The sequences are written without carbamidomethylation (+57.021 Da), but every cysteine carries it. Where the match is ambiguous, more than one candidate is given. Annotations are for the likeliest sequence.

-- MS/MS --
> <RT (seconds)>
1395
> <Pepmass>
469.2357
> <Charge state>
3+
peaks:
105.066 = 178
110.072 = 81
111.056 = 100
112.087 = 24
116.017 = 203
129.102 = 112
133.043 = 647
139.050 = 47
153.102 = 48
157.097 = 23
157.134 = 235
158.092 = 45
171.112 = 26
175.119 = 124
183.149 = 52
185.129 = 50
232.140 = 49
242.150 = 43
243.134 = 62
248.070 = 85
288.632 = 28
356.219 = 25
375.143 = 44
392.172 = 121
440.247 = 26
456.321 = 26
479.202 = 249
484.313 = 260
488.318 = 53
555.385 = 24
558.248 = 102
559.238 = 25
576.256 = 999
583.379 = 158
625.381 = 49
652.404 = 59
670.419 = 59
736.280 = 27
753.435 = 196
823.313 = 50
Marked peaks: [(175.119, "y1"), (232.140, "y2"), (392.172, "y3"), (479.202, "y4"), (576.256, "y5"), (288.632, "y5^2"), (736.280, "y6"), (823.313, "y7"), (484.313, "b4"), (583.379, "b5"), (670.419, "b6"), (158.092, "y1-17"), (375.143, "y3-17"), (558.248, "y5-18"), (652.404, "b6-18"), (456.321, "a4"), (555.385, "a5"), (243.134, "internal-LE"), (248.070, "internal-SC"), (356.219, "internal-LEI"), (112.087, "R-17 immonium"), (133.043, "C(cam) immonium")]
Top candidate: KLEIVSCPSCGR (firm)
Mods: only the fixed ones; Chemical formula: C57H100N18O19S2; Calculated monoisotopic mass: 1404.6854 Da; Precursor error: -0.1 ppm; Cleavages seen: 8 of 11; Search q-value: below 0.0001; Order not fixed by the main ion series: K1-I4

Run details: Sample: Microbacterium sp. Conditions of this sample: strain: HG3. The proteins had been digested by trypsin. Acquisition instrument: Q Exactive HF.